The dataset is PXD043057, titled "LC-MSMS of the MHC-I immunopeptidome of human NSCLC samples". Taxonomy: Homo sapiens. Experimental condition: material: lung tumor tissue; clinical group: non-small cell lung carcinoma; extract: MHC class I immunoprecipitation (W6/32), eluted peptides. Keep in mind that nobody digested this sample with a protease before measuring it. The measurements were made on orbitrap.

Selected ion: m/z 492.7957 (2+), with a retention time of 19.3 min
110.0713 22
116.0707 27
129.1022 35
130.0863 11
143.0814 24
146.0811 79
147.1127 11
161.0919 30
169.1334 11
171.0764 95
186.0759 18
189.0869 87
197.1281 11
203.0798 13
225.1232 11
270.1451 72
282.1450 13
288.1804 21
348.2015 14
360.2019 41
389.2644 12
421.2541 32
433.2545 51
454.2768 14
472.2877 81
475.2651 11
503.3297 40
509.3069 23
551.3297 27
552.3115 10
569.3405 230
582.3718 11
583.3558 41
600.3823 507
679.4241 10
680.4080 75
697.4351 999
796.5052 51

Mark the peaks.
147.1127 y1 +K
503.3297 y4 +SLR
600.3823 y5 +P
697.4351 y6 +P
796.5052 y7 +V
189.0869 b2 +ST
129.1022 y1-H2O
130.0863 y1-NH3
582.3718 y5-H2O
583.3558 y5-NH3
679.4241 y6-H2O
680.4080 y6-NH3
171.0764 b2-H2O
270.1451 b3-H2O
161.0919 a2
169.1334 int(VP-CO)
197.1281 int(VP)
282.1450 int(PPS)
454.2768 int(PSLR)
551.3297 int(PPSLR)

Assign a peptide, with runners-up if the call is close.
STVPPSLRK, probability 99%

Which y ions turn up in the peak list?
y1, y4, y5, y6 and y7.